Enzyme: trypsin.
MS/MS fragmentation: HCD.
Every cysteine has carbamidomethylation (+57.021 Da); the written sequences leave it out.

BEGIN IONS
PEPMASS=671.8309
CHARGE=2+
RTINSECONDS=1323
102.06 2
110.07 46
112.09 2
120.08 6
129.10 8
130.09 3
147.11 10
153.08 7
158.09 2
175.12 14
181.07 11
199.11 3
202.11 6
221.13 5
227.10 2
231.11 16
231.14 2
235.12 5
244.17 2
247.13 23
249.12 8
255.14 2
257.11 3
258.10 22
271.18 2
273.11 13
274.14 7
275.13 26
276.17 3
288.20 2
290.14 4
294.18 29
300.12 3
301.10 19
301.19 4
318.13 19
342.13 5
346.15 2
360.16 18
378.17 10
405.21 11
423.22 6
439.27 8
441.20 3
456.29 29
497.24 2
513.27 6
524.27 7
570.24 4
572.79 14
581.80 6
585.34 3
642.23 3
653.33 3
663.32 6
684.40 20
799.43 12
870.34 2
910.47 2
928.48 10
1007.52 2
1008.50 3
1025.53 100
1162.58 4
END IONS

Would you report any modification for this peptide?
Yep: carbamylation on the N-terminus.

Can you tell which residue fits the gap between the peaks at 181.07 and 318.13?
The gap amounts to 137.06; the matching residue is histidine (H) at residue mass 137.06.

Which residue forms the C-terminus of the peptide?
R (arginine).

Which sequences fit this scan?
[+43.0058]-HHPEDVEPALR
Conf.: confident, 99%

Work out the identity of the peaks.
- y1, 175.12
- y2, 288.20
- y4, 456.29
- y5, 585.34
- y6, 684.40
- y7, 799.43
- y8, 928.48
- y9, 1025.53
- y9++, 513.27
- y10, 1162.58
- y10++, 581.80
- b1, 181.07
- b2, 318.13
- y1-NH3, 158.09
- y2-NH3, 271.18
- y4-NH3, 439.27
- y8-H2O, 910.47
- y9-H2O, 1007.52
- y9-NH3, 1008.50
- y10-H2O++, 572.79
- b2-H2O, 300.12
- a1, 153.08
- a2, 290.14
- precursor-NH3++, 663.32
- int. PE-CO, 199.11
- int. PE, 227.10
- int. HP, 235.12
- int. PED, 342.13
- int. PEDV, 441.20
- int. PEDVE, 570.24
- immonium E, 102.06
- immonium H, 110.07
- immonium R-NH3, 112.09

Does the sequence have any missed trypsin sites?
Missed sites: 0.